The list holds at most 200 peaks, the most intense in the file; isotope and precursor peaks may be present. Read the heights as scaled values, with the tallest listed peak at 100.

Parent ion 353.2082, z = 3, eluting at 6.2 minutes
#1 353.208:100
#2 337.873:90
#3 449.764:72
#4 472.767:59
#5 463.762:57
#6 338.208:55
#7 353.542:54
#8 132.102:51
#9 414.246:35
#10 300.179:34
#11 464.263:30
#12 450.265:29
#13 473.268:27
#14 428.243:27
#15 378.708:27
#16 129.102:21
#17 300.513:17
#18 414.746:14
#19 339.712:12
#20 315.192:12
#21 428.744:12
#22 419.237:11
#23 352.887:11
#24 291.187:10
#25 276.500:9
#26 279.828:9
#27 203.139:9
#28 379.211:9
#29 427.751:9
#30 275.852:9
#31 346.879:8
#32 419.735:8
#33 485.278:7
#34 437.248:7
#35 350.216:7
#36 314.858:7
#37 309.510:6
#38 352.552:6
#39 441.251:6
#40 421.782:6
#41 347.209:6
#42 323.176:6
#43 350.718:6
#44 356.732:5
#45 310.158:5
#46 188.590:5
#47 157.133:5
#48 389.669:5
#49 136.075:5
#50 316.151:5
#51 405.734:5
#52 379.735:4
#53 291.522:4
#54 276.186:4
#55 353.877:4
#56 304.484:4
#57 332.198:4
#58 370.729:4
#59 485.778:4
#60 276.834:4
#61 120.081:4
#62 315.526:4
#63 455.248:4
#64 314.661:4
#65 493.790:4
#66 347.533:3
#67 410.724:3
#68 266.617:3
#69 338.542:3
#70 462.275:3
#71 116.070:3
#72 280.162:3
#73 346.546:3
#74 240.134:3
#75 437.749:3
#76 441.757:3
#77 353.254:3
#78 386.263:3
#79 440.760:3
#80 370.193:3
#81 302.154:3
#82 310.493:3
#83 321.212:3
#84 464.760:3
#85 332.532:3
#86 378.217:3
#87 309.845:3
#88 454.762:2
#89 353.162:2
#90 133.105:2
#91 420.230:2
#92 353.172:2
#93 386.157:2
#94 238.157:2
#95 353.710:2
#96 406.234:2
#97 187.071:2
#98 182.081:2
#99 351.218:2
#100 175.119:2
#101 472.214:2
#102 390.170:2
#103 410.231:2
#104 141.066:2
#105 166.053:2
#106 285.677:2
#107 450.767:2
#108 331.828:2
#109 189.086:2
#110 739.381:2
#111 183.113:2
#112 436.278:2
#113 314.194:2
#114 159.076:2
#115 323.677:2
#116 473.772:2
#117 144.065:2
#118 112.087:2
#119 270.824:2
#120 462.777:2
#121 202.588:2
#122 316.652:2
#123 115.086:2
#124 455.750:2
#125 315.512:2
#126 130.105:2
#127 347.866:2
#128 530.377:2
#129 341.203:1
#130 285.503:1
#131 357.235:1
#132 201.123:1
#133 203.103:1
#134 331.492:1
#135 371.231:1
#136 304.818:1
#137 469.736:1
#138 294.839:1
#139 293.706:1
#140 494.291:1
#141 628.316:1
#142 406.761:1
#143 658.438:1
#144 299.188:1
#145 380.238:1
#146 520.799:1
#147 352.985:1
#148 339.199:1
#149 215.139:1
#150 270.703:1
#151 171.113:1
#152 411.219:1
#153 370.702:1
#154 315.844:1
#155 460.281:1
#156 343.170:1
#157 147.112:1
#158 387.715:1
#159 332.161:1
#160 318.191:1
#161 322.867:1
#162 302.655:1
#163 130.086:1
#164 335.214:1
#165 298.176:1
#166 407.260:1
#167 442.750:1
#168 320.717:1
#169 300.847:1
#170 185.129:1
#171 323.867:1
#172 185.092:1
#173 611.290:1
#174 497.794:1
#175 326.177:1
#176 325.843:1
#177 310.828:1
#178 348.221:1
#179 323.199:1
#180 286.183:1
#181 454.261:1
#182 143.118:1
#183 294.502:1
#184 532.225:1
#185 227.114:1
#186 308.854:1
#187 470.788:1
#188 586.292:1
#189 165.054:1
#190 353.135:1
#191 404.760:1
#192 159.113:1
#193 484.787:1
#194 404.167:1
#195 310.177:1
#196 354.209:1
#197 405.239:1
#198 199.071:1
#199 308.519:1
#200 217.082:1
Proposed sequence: ADRERKVAL
Chance of being right: 99%
Modified residues: none
Formula: C44H80N16O14
Bonds covered: 8 of 8
Source protein: Leukocyte receptor cluster member 8 (LENG8, Q96PV6)
Position in protein: 733-741
Observed mass: 1056.603 Da
Order not shown by the fragments: none
Explained peaks: {"132.102": "y1", "203.139": "y2", "293.706": "y5++", "436.278": "y7++", "291.187": "y7+++", "493.790": "y8++", "187.071": "b2", "343.170": "b3", "472.214": "b4", "628.316": "b5", "314.661": "b5++", "378.708": "b6++", "428.243": "b7++", "463.762": "b8++", "185.129": "y2-H2O", "484.787": "y8-H2O++", "485.278": "y8-NH3++", "611.290": "b5-NH3", "739.381": "b6-NH3", "370.193": "b6-NH3++", "419.237": "b7-H2O++", "455.248": "b8-NH3++", "159.076": "a2", "347.533": "p-NH3+++", "353.208": "p+++", "414.246": "ERK internal", "112.087": "immonium R-NH3", "133.105": "y1 iso1", "291.522": "y7+++ iso1", "347.866": "p-NH3+++ iso1", "353.542": "p+++ iso1", "353.877": "p+++ iso2", "354.209": "p+++ iso3", "379.211": "b6++ iso1", "419.735": "b7-H2O++ iso1", "428.744": "b7++ iso1", "455.750": "b8-NH3++ iso1", "464.263": "b8++ iso1", "464.760": "b8++ iso2", "485.778": "y8-NH3++ iso1", "494.291": "y8++ iso1"}

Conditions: Sample from Homo sapiens. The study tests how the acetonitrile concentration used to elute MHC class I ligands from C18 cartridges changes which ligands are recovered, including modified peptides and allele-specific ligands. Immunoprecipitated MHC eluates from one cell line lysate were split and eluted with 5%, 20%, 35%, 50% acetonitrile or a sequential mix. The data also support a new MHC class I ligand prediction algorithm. Conditions of this sample: strain: LP-1; material: cell line MHC class I immunopeptides; extract: 50% acetonitrile C18 elution. Protease: none. Instrument used: Q Exactive. Fragmentation used: HCD.